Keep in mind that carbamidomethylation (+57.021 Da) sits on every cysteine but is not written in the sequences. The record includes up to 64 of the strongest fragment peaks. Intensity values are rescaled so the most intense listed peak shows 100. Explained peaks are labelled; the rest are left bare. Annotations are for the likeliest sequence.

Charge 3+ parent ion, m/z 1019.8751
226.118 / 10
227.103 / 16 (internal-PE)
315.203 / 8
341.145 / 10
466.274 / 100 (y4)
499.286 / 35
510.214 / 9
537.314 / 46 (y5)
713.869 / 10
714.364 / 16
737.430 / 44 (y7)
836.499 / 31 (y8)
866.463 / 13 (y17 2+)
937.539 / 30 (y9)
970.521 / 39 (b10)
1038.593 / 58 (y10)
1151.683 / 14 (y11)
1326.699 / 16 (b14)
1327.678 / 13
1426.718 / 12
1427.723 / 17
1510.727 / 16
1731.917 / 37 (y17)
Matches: {"GSEGKPSLTLPASTPGPEEALTTVTVAPPPR": "probable, 90%"}
Modified residues: none
Calculated monoisotopic mass: 3056.6030 Da
Intensity explained: 74%
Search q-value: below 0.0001
Neutral mass: 3056.603 Da

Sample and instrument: Organisms in this study: Macaca mulatta and Rattus norvegicus. Sample conditions: material: dorsolateral prefrontal cortex; time: 19.5 years of age; age group: aged, low tau phosphorylation; extract: heat-stable fraction, total lysate (unenriched). Digestion enzyme: trypsin. MS instrument: Q Exactive.